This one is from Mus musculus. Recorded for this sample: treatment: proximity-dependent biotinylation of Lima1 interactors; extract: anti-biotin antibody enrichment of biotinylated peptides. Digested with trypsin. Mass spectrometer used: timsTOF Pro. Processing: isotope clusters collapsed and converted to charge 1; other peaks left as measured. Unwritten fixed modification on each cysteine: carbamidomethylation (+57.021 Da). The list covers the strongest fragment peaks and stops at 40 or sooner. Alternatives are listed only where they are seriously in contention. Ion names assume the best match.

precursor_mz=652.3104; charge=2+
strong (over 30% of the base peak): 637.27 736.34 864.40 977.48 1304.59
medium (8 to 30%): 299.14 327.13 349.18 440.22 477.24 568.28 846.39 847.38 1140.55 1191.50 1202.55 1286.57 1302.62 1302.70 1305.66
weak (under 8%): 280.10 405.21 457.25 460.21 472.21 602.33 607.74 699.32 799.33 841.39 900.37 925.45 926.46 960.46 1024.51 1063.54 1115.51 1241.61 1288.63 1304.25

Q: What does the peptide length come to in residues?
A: Residues: 10.

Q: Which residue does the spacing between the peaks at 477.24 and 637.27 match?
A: The spacing of 160.03 matches cysteine (C) with carbamidomethylation, whose residue mass is 160.03.

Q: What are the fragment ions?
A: 299.14 (a2) | 327.13 (b2) | 349.18 (y3) | 405.21 (YLQ internal) | 440.22 (b3) | 460.21 (y4-NH3) | 477.24 (y4) | 568.28 (b4) | 637.27 (y5) | 736.34 (y6) | 846.39 (y7-H2O) | 847.38 (y7-NH3) | 864.40 (y7) | 960.46 (y8-NH3) | 977.48 (y8) | 1140.55 (y9)

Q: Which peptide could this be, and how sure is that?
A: YYLQVCQSSR (confident)

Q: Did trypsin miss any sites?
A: Zero.